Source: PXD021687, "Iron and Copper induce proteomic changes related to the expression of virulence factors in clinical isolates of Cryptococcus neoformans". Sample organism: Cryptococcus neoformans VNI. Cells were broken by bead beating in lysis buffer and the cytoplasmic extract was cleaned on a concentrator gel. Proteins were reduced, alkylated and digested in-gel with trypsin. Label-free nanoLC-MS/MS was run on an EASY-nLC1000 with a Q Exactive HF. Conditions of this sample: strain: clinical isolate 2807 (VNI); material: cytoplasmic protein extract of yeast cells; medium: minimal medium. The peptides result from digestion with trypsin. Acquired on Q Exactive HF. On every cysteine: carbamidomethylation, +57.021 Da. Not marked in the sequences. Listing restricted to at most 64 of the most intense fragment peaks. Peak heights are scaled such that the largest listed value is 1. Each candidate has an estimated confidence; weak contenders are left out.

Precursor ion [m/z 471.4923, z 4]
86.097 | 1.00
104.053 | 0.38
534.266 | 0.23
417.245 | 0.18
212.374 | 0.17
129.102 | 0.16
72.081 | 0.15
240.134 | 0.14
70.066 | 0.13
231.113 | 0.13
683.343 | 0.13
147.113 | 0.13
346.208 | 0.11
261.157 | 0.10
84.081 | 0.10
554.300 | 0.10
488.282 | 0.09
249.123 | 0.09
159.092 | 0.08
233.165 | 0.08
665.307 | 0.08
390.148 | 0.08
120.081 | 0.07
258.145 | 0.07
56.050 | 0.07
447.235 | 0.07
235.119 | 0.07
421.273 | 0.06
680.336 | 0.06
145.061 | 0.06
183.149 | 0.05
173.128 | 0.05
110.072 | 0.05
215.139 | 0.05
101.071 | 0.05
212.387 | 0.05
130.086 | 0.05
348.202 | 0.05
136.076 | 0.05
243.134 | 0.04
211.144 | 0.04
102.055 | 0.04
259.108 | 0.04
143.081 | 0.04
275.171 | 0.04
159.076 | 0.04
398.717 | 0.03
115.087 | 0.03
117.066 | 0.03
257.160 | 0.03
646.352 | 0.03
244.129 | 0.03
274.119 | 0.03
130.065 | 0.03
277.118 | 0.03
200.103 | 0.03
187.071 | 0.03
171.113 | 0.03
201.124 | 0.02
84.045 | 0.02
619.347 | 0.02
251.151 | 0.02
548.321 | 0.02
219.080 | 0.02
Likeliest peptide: LPHISWMDKESAAAAQK
Confidence: 0.99
Calculated mass: 1881.9407 Da | Share of listed intensity explained: 59% | Bonds covered: 9 of 16 | Protein: Endothelin-converting enzyme (CNAG_03935, J9VP38) | Position in protein: 618-634 | Protein's organism: Cryptococcus neoformans
Fragment annotation: 70.066: imm P, 84.045: imm E-H2O, 84.081: imm K-NH3, 86.097: imm L/I, 101.071: imm Q, 102.055: imm E, 104.053: imm M, 110.072: imm H, 115.087: internal-AA-CO, 129.102: y1-H2O, 130.086: y1-NH3, 143.081: internal-AA, 147.113: y1, 159.076: internal-SA, 159.092: imm W, 173.128: internal-IS-CO, 183.149: a2, 200.103: internal-AQ, 201.124: internal-IS, 211.144: b2, 235.119: internal-PH, 244.129: internal-DK, 251.151: internal-HI, 257.160: y2-H2O, 258.145: y2-NH3, 274.119: internal-SW, 275.171: y2, 346.208: y3, 348.202: b3, 417.245: y4, 488.282: y5, 548.321: b5, 646.352: y7